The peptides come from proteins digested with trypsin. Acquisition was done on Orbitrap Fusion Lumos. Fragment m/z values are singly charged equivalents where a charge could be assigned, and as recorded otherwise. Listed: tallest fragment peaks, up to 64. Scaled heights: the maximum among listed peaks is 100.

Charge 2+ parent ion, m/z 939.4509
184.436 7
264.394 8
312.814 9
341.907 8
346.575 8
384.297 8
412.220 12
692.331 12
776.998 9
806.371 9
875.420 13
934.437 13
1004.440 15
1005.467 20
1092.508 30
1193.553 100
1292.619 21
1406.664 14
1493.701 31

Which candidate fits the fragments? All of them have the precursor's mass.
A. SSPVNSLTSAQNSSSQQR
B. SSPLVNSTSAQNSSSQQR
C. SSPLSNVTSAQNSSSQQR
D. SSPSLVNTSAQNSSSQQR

Choice C (SSPLSNVTSAQNSSSQQR). Totals of matched b and y ions: 6 for A, 7 for B, 9 for C and 7 for D.

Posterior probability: 0.99
Peak annotations: 412.22 = int PLSN; 692.33 = y6; 806.37 = y7; 934.44 = y8; 1005.47 = y9; 1092.51 = y10; 1193.55 = y11; 1292.62 = y12; 1406.66 = y13; 1493.70 = y14